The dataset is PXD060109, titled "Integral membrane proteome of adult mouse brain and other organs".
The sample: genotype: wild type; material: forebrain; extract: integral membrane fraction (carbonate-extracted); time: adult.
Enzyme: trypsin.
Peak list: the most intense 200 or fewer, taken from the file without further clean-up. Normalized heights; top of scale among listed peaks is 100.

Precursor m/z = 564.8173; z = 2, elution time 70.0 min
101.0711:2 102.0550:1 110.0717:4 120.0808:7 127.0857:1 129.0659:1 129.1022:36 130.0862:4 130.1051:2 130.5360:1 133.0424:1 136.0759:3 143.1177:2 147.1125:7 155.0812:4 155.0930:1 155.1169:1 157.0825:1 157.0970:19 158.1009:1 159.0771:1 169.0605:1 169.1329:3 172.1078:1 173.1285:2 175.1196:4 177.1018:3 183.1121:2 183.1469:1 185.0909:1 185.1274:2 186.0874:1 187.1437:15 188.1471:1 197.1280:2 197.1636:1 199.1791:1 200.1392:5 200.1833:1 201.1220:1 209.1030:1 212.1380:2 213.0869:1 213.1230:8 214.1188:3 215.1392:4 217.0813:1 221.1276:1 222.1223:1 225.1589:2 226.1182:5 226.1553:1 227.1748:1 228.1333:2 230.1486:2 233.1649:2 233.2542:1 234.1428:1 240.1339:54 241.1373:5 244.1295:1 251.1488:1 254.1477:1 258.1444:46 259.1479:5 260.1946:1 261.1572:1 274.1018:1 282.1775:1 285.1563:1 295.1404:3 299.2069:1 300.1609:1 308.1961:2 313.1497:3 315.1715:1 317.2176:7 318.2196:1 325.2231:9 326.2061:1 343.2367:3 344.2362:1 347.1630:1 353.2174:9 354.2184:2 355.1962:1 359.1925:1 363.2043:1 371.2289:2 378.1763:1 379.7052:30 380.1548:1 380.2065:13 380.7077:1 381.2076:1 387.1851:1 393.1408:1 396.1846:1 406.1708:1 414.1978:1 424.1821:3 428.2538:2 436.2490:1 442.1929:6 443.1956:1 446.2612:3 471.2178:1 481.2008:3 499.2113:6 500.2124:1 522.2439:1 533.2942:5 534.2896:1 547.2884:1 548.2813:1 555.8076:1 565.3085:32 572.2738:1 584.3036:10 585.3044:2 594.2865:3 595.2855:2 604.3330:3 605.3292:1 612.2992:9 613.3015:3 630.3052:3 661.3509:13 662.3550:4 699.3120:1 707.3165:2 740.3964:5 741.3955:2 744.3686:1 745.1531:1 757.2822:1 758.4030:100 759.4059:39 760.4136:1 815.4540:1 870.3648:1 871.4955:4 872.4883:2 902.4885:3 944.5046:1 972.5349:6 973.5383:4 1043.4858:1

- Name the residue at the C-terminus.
  That is lysine (K).

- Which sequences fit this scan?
  GVTLPGASEGIK [confident, 99%]

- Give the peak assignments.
  758.4030 (y8), 240.1339 (b3-18), 258.1444 (b3), 759.4059 (y8 isotope), 129.1022 (a2), 379.7052 (y8^2+), 157.0970 (b2), 187.1437 (int. TL-28), 380.2065 (y8^2+ isotope), 661.3509 (y7), 353.2174 (b4-18), 147.1125 (y1), 317.2176 (y3), 972.5349 (y10), 499.2113 (int. PGASEG), 442.1929 (int. PGASE), 226.1182 (int. PGA), 533.2942 (y5), 259.1479 (b3 isotope), 241.1373 (b3-18 isotope), 740.3964 (y8-18), 871.4955 (y9), 130.0862 (y1-17), 973.5383 (y10 isotope), 155.0812 (int. PG), 215.1392 (int. TL), 662.3550 (y7 isotope), 446.2612 (y4), 604.3330 (y6), 313.1497 (int. PGAS), 343.2367 (a4), 197.1280 (int. TL-18), 741.3955 (y8-18 isotope), 183.1121 (int. VT-18), 101.0711 (int. GA-28), 428.2538 (y4-18), 230.1486 (a3), 354.2184 (b4-18 isotope), 371.2289 (b4), 130.1051 (a2 isotope), 173.1285 (int. VT-28), 260.1946 (y2), 274.1018 (int. SEG), 760.4136 (y8 2nd isotope), 102.0550 (Imm-E), 387.1851 (int. SEGI), 188.1471 (int. TL-28 isotope), 201.1220 (int. VT), 436.2490 (y9^2+), 318.2196 (y3 isotope), 555.8076 (prec-18^2+), 500.2124 (int. PGASEG isotope), 217.0813 (int. SE), 127.0857 (int. PG-28), 129.0659 (int. GA), 443.1956 (int. PGASE isotope), 299.2069 (y3-18), 380.7077 (y8^2+ 2nd isotope), 159.0771 (int. AS), 158.1009 (b2 isotope)

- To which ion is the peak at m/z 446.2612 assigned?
  The ion y4 gives the peak at m/z 446.2612; it corresponds to the last 4 residues (EGIK), charge 1+.

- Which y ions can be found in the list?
  y1, y2, y3, y4, y5, y6, y7, y8, y9 and y10.

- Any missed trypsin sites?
  No.

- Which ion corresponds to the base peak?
  The peak at m/z 758.4030 is y8: the last 8 residues (PGASEGIK), charge 1+.